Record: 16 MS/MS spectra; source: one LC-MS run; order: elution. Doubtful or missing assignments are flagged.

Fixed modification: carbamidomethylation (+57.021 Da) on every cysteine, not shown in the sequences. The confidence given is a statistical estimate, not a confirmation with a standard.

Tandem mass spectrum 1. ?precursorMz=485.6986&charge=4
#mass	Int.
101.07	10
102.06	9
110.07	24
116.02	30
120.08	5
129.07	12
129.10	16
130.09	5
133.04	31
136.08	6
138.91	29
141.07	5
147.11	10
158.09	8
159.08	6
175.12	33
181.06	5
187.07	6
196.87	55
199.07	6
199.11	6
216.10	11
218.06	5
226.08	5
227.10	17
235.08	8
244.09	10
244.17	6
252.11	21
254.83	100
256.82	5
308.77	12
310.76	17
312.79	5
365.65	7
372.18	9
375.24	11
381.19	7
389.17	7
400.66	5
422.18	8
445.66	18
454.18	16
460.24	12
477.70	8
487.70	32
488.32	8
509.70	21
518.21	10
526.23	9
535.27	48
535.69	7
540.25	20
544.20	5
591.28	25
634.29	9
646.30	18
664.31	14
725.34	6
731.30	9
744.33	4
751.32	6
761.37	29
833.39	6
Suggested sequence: NHHHM[Oxidation]GCQCPECSLR isolated at M+1
Estimated confidence: 99%
Matched intensity: 36% | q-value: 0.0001
Annotation: imm Q (101.07) | imm E (102.06) | imm H (110.07) | imm C(cam) (133.04) | y1-NH3 (158.09) | y1 (175.12) | b2-NH3 (235.08) | b2 (252.11) | b6²⁺ (365.65) | y3 (375.24) | y6²⁺ (381.19) | b3 (389.17) | b7²⁺ (445.66) | b8²⁺ (509.70) | b4 (526.23) | y4 (535.27) | y5-H2O (646.30) | y5 (664.31) | y6-NH3 (744.33) | y6 (761.37)

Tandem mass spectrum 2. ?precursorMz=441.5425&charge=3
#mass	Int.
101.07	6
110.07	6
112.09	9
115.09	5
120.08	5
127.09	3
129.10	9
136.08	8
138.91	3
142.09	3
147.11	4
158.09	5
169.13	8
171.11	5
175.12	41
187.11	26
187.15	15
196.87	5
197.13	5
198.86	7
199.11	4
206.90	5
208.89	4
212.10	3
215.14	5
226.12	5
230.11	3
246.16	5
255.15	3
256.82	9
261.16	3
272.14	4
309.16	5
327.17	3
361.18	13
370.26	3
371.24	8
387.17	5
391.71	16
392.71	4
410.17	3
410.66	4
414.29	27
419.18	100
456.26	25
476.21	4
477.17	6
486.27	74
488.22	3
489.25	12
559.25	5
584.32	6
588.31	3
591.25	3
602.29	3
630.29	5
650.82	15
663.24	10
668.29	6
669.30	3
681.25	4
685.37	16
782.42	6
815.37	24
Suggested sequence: TLRDPQNDADR plus a sodium ion in place of a proton (+21.982 Da), site not determined
Estimated confidence: 90%
Annotation: imm Q (101.07) | imm R-NH3 (112.09) | y1-NH3 (158.09) | y1 (175.12) | a2 (187.15) | b2-H2O (197.13) | b2 (215.14) | int. PQ (226.12) | y2-H2O (272.14) | y3 (361.18) | b3 (371.24) | y7-H2O²⁺ (410.17) | y7-NH3²⁺ (410.66) | y7²⁺ (419.18) | int. PQND[Cation:Na] (477.17) | b4 (486.27) | int. PQND[Cation:Na]AD (663.24)

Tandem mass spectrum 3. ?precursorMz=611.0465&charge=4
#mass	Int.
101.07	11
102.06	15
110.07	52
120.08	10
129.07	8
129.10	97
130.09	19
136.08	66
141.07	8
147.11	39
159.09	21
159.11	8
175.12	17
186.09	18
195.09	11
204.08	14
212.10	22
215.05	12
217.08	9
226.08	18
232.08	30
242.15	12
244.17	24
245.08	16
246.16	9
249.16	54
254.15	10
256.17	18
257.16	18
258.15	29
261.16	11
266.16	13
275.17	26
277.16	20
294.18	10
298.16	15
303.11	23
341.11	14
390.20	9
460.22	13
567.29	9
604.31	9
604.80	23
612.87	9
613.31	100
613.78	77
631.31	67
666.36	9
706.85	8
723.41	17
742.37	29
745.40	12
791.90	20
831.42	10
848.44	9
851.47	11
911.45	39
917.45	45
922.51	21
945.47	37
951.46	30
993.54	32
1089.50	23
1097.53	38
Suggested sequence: ENDEAGGALVATEHKPTGPTMGEK isolated at M+2
Estimated confidence: 90%
Matched intensity: 26% | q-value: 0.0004
Annotation: a1 (102.06) | imm H (110.07) | y1-H2O (129.10) | y1-NH3 (130.09) | y1 (147.11) | b2-H2O (226.08) | y2-H2O (258.15) | b3-H2O (341.11) | y13²⁺ (706.85) | y14²⁺ (742.37) | y15²⁺ (791.90) | y16²⁺ (848.44) | y9 (917.45)

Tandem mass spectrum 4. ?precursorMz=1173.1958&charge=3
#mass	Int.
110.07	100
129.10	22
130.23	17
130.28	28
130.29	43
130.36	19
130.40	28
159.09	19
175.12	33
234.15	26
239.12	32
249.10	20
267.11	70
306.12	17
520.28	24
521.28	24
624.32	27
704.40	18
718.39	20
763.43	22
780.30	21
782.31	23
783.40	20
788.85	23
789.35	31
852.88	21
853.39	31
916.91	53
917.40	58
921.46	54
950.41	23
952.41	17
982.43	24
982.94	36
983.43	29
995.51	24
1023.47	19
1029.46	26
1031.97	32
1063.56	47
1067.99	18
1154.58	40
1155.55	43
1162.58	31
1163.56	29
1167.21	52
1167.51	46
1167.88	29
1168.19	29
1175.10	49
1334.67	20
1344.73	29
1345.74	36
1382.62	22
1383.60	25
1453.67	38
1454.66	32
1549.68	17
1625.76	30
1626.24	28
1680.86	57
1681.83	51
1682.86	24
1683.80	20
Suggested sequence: HEGYSSRPDQYQQQQMVAEEEENKGFWSK isolated at M+2
Estimated confidence: 90%
Matched intensity: 35% | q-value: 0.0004
Annotation: imm H (110.07) | y1-H2O (129.10) | imm W (159.09) | y2 (234.15) | a2 (239.12) | b2-H2O (249.10) | b2 (267.11) | b3-H2O (306.12) | y5 (624.32) | b13²⁺ (788.85) | b13²⁺ iso1 (789.35) | b14²⁺ (852.88) | b14²⁺ iso1 (853.39) | b15²⁺ (916.91) | b16²⁺ (982.43) | y8 (995.51) | b17-NH3²⁺ (1023.47) | b9 (1029.46) | b17²⁺ (1031.97) | y11 (1382.62) | y12 (1453.67) | y14 (1683.80)

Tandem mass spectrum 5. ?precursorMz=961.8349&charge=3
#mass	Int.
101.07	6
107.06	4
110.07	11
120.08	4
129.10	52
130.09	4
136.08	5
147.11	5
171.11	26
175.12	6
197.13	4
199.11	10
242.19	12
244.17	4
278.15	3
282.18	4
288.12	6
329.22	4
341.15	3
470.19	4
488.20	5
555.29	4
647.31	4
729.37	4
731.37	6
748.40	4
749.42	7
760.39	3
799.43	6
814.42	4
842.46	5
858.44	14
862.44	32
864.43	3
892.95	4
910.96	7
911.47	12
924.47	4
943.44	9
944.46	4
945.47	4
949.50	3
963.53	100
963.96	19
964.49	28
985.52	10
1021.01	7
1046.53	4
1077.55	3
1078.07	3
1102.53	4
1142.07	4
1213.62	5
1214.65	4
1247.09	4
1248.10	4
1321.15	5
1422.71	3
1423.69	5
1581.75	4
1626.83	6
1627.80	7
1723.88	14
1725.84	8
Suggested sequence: LKSEAAEIIPDHRPPQDWPQQGEIK isolated at M+1
Estimated confidence: 90%
Matched intensity: 33% | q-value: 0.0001
Annotation: imm Q (101.07) | imm H (110.07) | y1-H2O (129.10) | y1-NH3 (130.09) | y1 (147.11) | b2 (242.19) | int. SEA (288.12) | b3 (329.22) | b7 (729.37) | y7 (799.43) | b8 (842.46) | y14²⁺ (858.44) | b17²⁺ (949.50) | y16²⁺ (964.49) | y8 (985.52) | y17²⁺ (1021.01) | y18²⁺ (1077.55) | y19²⁺ (1142.07) | y23²⁺ (1321.15) | y12 (1422.71)

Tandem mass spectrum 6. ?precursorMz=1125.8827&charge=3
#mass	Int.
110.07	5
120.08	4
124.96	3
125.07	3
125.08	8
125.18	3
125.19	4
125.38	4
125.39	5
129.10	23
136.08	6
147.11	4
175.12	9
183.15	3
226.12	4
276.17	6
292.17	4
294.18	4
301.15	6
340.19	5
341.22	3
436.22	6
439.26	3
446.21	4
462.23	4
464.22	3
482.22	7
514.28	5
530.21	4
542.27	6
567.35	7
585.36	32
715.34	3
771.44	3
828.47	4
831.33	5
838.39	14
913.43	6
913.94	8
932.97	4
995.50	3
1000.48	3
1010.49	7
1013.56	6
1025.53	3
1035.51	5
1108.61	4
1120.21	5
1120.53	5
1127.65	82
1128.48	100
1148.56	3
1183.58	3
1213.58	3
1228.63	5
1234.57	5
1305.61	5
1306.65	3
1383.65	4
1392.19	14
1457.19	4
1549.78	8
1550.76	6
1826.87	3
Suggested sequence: GSVGYKPLFNQDIEHGAANAASHGSSAFVGETR isolated at M+1
Estimated confidence: 90%
Matched intensity: 22% | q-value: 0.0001
Annotation: imm H (110.07) | imm F (120.08) | imm Y (136.08) | y1 (175.12) | b3-H2O (226.12) | y2 (276.17) | b4 (301.15) | a5 (436.22) | b5-H2O (446.21) | y4 (462.23) | b5 (464.22) | y19²⁺ (913.94) | y10 (1010.49) | b20²⁺ (1035.51) | y24²⁺ (1213.58) | y12 (1234.57) | y13 (1305.61) | b12 (1306.65) | y27-NH3²⁺ (1383.65) | y27²⁺ (1392.19) | b29²⁺ (1457.19) | y19 (1826.87)

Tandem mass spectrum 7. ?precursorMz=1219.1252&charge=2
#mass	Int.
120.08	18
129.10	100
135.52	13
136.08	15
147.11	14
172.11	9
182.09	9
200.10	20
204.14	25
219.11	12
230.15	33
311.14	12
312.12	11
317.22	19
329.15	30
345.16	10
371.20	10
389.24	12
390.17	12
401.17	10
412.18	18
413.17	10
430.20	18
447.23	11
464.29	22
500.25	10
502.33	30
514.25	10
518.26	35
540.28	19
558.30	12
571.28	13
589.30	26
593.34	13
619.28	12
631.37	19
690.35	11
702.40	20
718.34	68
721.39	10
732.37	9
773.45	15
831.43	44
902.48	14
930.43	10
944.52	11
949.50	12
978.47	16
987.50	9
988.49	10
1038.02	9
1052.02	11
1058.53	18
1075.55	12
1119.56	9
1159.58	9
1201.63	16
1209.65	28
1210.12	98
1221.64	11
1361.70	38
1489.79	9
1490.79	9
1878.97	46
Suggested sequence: QAETKPEYKPLSDEVQEFIGK isolated at M+1
Estimated confidence: 99%
Matched intensity: 61% | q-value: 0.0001
Annotation: imm F (120.08) | y1-H2O (129.10) | imm Y (136.08) | y1 (147.11) | a2 (172.11) | b2-H2O (182.09) | b2 (200.10) | y2 (204.14) | int. TK (230.15) | b3-H2O (311.14) | b3-NH3 (312.12) | y3 (317.22) | b3 (329.15) | int. PEY (390.17) | b4-H2O (412.18) | b4-NH3 (413.17) | b4 (430.20) | y4 (464.29) | int. KPEY (518.26) | b5-H2O (540.28) | b5 (558.30) | y5 (593.34) | y6 (721.39) | b8-NH3 (930.43) | y8 (949.50) | b17-NH3²⁺ (978.47) | b18-NH3²⁺ (1052.02) | b9-NH3 (1058.53) | b9 (1075.55) | precursor-NH3²⁺ (1210.12) | y12 (1361.70) | y13 (1489.79) | y13 iso1 (1490.79) | y16 (1878.97)

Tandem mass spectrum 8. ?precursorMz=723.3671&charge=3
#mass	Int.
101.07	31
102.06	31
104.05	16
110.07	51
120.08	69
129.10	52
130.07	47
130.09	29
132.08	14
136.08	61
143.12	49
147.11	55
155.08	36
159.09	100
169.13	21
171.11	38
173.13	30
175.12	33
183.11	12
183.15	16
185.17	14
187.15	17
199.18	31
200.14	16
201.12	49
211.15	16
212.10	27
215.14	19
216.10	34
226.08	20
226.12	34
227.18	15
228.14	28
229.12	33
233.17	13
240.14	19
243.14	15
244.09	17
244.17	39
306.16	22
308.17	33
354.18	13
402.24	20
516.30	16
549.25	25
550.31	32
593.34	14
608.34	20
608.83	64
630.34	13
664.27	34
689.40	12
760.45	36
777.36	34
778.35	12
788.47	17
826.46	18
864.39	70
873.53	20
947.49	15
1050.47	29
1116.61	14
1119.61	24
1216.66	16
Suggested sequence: IGHIEPLINEWSLDNEMR isolated at M+2
Estimated confidence: 99%
Matched intensity: 36% | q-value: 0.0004
Annotation: imm E (102.06) | imm M (104.05) | imm H (110.07) | a2 (143.12) | imm W (159.09) | b2 (171.11) | y1 (175.12) | y2 (306.16) | b3 (308.17) | y4 (549.25) | b5 (550.31) | y5 (664.27) | b7 (760.45) | y6 (777.36) | y7 (864.39) | b8 (873.53) | y8 (1050.47) | b10 (1116.61)

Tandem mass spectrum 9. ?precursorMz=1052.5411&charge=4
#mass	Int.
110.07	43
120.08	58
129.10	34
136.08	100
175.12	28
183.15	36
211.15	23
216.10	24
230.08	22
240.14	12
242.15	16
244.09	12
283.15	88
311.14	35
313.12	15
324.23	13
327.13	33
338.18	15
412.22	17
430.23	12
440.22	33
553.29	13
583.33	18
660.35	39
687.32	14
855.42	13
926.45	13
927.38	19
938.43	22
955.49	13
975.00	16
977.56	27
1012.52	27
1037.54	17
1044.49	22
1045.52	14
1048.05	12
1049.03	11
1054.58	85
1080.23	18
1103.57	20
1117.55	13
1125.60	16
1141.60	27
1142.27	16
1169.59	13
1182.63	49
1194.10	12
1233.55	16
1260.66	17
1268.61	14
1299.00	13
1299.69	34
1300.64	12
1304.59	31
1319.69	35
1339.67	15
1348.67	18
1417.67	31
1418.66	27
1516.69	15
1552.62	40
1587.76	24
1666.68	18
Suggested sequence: YFTNEELAELHQEDSTSEKPIVVIIHGLGGGSHESLIR isolated at M+2
Estimated confidence: 55%
Annotation: imm H (110.07) | imm F (120.08) | imm Y (136.08) | y1 (175.12) | a2 (283.15) | b2 (311.14) | y7-H2O²⁺ (412.22) | y13²⁺ (660.35) | y9 (955.49) | y19²⁺ (977.56) | y10 (1012.52) | y31³⁺ (1103.57) | y11 (1125.60) | y12 (1182.63) | y36³⁺ (1299.00) | y13 (1319.69)

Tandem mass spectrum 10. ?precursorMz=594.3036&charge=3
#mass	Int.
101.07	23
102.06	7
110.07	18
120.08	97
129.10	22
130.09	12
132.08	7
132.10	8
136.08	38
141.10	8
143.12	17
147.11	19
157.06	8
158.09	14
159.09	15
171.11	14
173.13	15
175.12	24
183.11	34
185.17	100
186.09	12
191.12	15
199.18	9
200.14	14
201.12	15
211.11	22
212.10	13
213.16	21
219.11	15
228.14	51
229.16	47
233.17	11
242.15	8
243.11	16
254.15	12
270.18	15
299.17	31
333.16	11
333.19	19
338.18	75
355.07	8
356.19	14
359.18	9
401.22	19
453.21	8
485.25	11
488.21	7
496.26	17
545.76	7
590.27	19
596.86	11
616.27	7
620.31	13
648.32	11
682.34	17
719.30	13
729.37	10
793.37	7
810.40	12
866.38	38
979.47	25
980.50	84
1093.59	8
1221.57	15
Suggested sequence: LNAFLNQLFEHDYR isolated at M+1
Estimated confidence: 99%
Matched intensity: 42% | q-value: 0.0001
Annotation: imm Q (101.07) | imm E (102.06) | imm H (110.07) | imm F (120.08) | imm Y (136.08) | y1-NH3 (158.09) | y1 (175.12) | a2 (200.14) | b2-NH3 (211.11) | b2 (228.14) | b3 (299.17) | int. NAF (333.16) | y2 (338.18) | int. LNQ (356.19) | y3 (453.21) | y8-NH3²⁺ (545.76) | y4 (590.27) | y6 (866.38) | y7 (979.47) | y9 (1221.57)

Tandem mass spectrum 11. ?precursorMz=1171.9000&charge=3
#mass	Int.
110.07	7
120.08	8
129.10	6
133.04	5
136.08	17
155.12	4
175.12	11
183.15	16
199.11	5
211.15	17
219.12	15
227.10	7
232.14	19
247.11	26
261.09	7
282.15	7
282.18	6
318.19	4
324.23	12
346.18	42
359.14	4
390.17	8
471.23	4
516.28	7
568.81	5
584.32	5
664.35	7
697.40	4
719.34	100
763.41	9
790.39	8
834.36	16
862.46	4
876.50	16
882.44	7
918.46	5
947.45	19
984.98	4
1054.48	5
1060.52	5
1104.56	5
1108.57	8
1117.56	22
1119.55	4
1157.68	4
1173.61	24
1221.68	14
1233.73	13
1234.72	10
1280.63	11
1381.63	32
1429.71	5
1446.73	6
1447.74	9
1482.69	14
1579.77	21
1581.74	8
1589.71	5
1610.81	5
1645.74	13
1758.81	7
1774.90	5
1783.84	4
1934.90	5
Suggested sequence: M[Oxidation]VVPSSGVHVVLPEYYCPTTYGLLDPSTSDGR isolated at M+1
Estimated confidence: 99%
Matched intensity: 63% | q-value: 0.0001
Annotation: imm H (110.07) | imm C(cam) (133.04) | imm Y (136.08) | y1 (175.12) | int. LP-CO (183.15) | int. PT (199.11) | int. LP (211.15) | a2 (219.12) | int. PE (227.10) | y2 (232.14) | b2 (247.11) | b3-CH4SO (282.18) | a3 (318.19) | b3 (346.18) | int. CPT (359.14) | int. PEY (390.17) | y7 (719.34) | y15²⁺ (790.39) | y8 (834.36) | y9 (947.45) | y10 (1060.52) | b11 (1108.57) | y11 (1117.56) | b12-CH4SO (1157.68) | b12 (1221.68) | y12 (1280.63) | b14 (1447.74) | y14 (1482.69) | y15 (1579.77) | b15 (1610.81)

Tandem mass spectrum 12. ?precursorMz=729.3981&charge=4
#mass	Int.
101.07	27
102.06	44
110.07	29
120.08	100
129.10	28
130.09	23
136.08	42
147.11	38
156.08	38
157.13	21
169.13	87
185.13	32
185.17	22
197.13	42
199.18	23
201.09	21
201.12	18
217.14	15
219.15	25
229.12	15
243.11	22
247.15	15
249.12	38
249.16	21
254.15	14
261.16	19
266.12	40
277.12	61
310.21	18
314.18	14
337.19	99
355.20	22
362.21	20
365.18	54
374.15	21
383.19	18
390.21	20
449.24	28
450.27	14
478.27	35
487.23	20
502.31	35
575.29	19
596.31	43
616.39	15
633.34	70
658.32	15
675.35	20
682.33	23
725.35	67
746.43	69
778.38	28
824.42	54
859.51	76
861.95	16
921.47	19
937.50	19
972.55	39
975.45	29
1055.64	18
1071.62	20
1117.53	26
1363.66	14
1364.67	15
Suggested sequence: EGPVIFVAAPHHNQFVDPVLLMNQIK isolated at M+1
Estimated confidence: 85%
Matched intensity: 40% | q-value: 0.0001
Annotation: imm Q (101.07) | a1 (102.06) | imm H (110.07) | imm F (120.08) | y1-H2O (129.10) | y1-NH3 (130.09) | y1 (147.11) | int. GPV (254.15) | b3-H2O (266.12) | int. PVI (310.21) | a4 (355.20) | b4-H2O (365.18) | int. MNQ (374.15) | b4 (383.19) | b5-H2O (478.27) | int. LMNQ (487.23) | y4 (502.31) | y5 (633.34) | y6 (746.43) | y7 (859.51) | b17-NH3²⁺ (921.47) | y9 (1055.64)

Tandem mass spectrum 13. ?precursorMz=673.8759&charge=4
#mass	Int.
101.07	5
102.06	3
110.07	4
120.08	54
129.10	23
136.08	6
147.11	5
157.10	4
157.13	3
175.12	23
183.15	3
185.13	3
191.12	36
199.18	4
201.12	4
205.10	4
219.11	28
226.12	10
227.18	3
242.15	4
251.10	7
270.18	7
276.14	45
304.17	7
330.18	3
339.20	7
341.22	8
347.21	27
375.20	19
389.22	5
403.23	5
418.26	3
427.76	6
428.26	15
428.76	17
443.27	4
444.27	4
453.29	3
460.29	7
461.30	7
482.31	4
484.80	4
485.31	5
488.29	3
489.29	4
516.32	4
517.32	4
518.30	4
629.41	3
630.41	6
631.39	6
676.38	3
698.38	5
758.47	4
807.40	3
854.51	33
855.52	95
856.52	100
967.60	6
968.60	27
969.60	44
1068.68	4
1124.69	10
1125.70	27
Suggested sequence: none found

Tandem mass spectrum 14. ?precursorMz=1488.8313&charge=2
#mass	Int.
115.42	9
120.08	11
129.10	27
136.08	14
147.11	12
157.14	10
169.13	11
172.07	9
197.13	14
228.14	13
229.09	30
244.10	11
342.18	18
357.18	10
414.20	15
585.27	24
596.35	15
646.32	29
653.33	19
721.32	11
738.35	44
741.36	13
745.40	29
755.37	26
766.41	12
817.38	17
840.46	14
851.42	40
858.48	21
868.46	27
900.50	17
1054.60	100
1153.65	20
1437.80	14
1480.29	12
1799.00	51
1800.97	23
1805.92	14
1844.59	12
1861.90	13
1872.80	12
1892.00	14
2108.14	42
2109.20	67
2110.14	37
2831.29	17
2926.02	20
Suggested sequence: NNLNELGIPVIPNPSHIVPVLVGNAADAK isolated at M+1
Estimated confidence: 90%
Matched intensity: 57% | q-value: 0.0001
Annotation: y1-H2O (129.10) | y1 (147.11) | int. PV-CO (169.13) | int. GN (172.07) | int. PV (197.13) | int. NL (228.14) | b2 (229.09) | int. NE (244.10) | b3 (342.18) | int. LNE (357.18) | int. NELG (414.20) | b5 (585.27) | y7 (646.32) | b7-NH3 (738.35) | y8 (745.40) | b7 (755.37) | y9-H2O (840.46) | b8-NH3 (851.42) | y9 (858.48) | b8 (868.46) | y11 (1054.60) | y12 (1153.65) | y18 (1799.00)

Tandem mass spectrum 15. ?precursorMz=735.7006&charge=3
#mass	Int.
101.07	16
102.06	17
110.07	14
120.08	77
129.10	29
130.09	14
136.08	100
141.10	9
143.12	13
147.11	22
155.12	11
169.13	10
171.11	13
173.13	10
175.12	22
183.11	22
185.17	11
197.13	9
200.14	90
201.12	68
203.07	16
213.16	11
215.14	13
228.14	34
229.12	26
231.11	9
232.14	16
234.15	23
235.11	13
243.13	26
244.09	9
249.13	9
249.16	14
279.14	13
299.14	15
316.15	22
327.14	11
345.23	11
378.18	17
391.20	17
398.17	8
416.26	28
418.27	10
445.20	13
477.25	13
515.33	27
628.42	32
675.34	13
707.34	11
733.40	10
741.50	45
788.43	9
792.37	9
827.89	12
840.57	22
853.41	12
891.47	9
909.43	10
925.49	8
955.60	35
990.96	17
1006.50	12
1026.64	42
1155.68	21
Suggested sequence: DLFEDDLNKFLSTTSAQMK isolated at M+2
Estimated confidence: 50%
Annotation: imm Q (101.07) | imm E (102.06) | imm F (120.08) | y1-H2O (129.10) | y1-NH3 (130.09) | y1 (147.11) | a2 (201.12) | b2 (229.12) | y4 (477.25) | y8 (853.41)

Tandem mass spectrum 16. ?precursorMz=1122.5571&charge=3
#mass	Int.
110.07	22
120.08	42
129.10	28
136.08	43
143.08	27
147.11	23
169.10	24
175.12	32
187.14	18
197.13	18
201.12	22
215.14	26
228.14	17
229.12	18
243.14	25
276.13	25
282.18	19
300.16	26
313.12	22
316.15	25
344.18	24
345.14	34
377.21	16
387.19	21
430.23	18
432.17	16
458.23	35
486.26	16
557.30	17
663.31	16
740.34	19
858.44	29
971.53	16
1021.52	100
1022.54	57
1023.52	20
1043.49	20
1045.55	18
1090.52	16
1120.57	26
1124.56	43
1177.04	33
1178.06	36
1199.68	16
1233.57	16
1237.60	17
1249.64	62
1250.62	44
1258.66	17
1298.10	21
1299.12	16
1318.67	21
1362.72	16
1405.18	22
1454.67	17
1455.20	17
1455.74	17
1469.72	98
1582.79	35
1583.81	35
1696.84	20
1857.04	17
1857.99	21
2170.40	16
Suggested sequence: AASDLVTIELPASSYEGYNLEVPALSFETEK plus a sodium ion in place of a proton (+21.982 Da), site not determined
Estimated confidence: 90%
Annotation: imm F (120.08) | y1-H2O (129.10) | imm Y (136.08) | b2 (143.08) | y1 (147.11) | int. LPA (282.18) | int. SDL (316.15) | int. TIE (344.18) | b4 (345.14) | y3 (377.21) | int. ASDL (387.19) | a5 (430.23) | b5 (458.23) | b6 (557.30) | y6 (740.34) | y9 (1021.52) | y10 (1120.57) | y21²⁺ (1177.04) | y22²⁺ (1233.57) | y11 (1249.64) | y23²⁺ (1298.10) | y12 (1362.72) | y25²⁺ (1405.18) | y15 (1696.84)

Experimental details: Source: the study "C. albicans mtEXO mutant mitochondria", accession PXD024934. In terms of species, the sample is from Candida albicans. Sample conditions: material: isolated mitochondria; extract: FASP trypsin digest. The proteins underwent trypsin digestion. The mass spectrometer used was LTQ Orbitrap Elite, with HCD as the fragmentation method.